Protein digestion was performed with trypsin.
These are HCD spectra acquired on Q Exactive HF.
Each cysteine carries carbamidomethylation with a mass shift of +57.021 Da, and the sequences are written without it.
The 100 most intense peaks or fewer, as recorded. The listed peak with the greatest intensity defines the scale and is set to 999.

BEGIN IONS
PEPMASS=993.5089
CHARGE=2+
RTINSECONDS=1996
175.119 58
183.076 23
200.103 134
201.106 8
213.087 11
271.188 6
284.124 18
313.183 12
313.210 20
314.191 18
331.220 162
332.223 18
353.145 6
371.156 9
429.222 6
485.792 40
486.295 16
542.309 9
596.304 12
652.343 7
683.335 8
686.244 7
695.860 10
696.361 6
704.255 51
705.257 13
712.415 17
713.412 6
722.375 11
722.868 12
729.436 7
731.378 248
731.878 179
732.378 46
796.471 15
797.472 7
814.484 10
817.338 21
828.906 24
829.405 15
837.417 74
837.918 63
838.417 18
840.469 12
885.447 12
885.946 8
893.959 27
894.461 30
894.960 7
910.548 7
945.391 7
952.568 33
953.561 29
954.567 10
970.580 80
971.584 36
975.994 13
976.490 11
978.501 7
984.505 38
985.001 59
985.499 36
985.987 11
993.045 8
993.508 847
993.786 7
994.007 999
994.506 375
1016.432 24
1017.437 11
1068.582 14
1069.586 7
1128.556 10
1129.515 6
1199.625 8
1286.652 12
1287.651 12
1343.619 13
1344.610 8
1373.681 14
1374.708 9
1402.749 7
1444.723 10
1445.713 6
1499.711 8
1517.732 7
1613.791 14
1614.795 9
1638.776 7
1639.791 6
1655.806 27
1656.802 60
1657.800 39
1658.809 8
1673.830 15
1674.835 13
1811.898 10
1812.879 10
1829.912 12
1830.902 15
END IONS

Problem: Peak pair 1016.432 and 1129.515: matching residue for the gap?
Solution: The interval measures 113.083 and matches leucine or isoleucine (L/I), residue mass 113.084.

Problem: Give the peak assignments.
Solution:
m/z 175.119: y1 +R
m/z 331.220: y2 +R
m/z 729.436: y6
m/z 970.580: y8 +LQ
m/z 652.343: y11++ +SMD
m/z 695.860: y12++ +S
m/z 731.378: y13++ +A
m/z 1673.830: y15 +PD
m/z 837.417: y15++
m/z 893.959: y16++ +L
m/z 200.103: b2 +AQ
m/z 313.183: b3 +L
m/z 596.304: b6 +PDA
m/z 683.335: b7 +S
m/z 1016.432: b10 +SMD
m/z 1129.515: b11 +L
m/z 1655.806: b16
m/z 1811.898: b17 +R
m/z 313.210: y2-H2O
m/z 314.191: y2-NH3
m/z 429.222: y3-NH3
m/z 542.309: y4-NH3
m/z 712.415: y6-NH3
m/z 840.469: y7-NH3
m/z 952.568: y8-H2O
m/z 1068.582: y9-NH3
m/z 1199.625: y10-NH3
m/z 1286.652: y11-NH3
m/z 1373.681: y12-NH3
m/z 1444.723: y13-NH3
m/z 722.375: y13-H2O++
m/z 722.868: y13-NH3++
m/z 1656.802: y15-NH3
m/z 828.906: y15-NH3++
m/z 885.447: y16-NH3++
m/z 183.076: b2-NH3
m/z 1638.776: b16-NH3
m/z 984.505: prec-H2O++
m/z 985.001: prec-NH3++
m/z 993.508: prec++
m/z 213.087: int PD
m/z 284.124: int PDA
m/z 371.156: int PDAS
m/z 201.106: b2 M+1
m/z 332.223: y2 M+1
m/z 696.361: y12++ M+1
m/z 713.412: y6-NH3 M+1
m/z 731.878: y13++ M+1
m/z 732.378: y13++ M+2
m/z 829.405: y15-NH3++ M+1
m/z 837.918: y15++ M+1
m/z 838.417: y15++ M+2
m/z 885.946: y16-NH3++ M+1
m/z 894.461: y16++ M+1
m/z 894.960: y16++ M+2
m/z 971.584: y8 M+1
m/z 985.499: prec-NH3++ M+1
m/z 994.007: prec++ M+1
m/z 994.506: prec++ M+2
m/z 1017.437: b10 M+1
m/z 1069.586: y9-NH3 M+1
m/z 1287.651: y11-NH3 M+1
m/z 1639.791: b16-NH3 M+1
m/z 1657.800: y15-NH3 M+1
m/z 1658.809: y15-NH3 M+2
m/z 1674.835: y15 M+1

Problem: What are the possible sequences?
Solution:
1. AQLPDASSMDLQGLIDRR: 99%

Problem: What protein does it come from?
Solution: Vitamin D-binding protein (GC, A0A452S728, Ursus americanus), residues 384 to 401 (not unique: other genes encoding it, 1).